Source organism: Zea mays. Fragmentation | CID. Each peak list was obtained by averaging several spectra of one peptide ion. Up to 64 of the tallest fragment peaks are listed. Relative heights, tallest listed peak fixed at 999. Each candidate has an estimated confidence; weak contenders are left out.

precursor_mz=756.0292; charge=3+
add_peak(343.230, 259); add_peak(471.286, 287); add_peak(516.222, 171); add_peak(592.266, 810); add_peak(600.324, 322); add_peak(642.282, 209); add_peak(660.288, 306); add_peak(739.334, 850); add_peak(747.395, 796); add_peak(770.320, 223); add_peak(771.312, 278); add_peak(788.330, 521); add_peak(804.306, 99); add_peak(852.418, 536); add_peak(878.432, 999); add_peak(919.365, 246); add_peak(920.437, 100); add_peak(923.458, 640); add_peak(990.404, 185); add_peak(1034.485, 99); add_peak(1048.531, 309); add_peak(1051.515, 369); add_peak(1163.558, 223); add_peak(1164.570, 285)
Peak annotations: y3 +PVK = 343.230, y5 +GA = 471.286, y6 +E = 600.324, y7 +F = 747.395, y8 +M = 878.432, y10 +GI = 1048.531, y11 +D = 1163.558, b5 = 516.222, b8 +SNA = 788.330, b9 +M = 919.365, b10 +A = 990.404, b8-H2O = 770.320, b8-NH3 = 771.312, y11 isotope = 1164.570
Peptide: SVEEASNAMALDGIMFEGAPVK
Reliability: very high
Also possible: none found
Modifications: none
Calculated monoisotopic mass: 2265.0657 Da
Backbone bonds with an ion: 11 of 21